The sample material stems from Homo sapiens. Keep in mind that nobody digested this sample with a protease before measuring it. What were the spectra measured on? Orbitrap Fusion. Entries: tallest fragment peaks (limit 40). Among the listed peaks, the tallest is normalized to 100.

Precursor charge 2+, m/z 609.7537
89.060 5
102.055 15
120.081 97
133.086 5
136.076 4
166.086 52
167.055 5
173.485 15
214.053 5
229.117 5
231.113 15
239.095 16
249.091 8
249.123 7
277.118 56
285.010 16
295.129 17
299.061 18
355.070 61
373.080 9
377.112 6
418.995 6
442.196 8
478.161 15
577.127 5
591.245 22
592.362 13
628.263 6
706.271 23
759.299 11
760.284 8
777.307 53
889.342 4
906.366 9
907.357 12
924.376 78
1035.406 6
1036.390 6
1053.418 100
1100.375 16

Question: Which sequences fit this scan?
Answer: {"TM[Oxidation]NDIDAFEF": "99%"}

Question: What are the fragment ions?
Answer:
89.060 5 ?
102.055 15 imm E
120.081 97 imm F
133.086 5 ?
136.076 4 ?
166.086 52 y1+
167.055 5 ?
173.485 15 ?
214.053 5 ?
229.117 5 DI internal
231.113 15 ?
239.095 16 ?
249.091 8 b2+
249.123 7 ?
277.118 56 y2-H2O+
285.010 16 ?
295.129 17 y2+
299.061 18 ?
355.070 61 ?
373.080 9 ?
377.112 6 M[Oxidation]ND internal
418.995 6 ?
442.196 8 y3+
478.161 15 b4+
577.127 5 ?
591.245 22 b5+
592.362 13 ?
628.263 6 y5+
706.271 23 b6+
759.299 11 b7-H2O+
760.284 8 b7-NH3+
777.307 53 b7+
889.342 4 ?
906.366 9 b8-H2O+
907.357 12 b8-NH3+
924.376 78 b8+
1035.406 6 b9-H2O+
1036.390 6 b9-NH3+
1053.418 100 b9+
1100.375 16 ?

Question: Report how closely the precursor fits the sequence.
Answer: The error is +1.5 ppm relative to the theoretical m/z of 609.7528.

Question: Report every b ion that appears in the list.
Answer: b2, b4, b5, b6, b7, b8 and b9.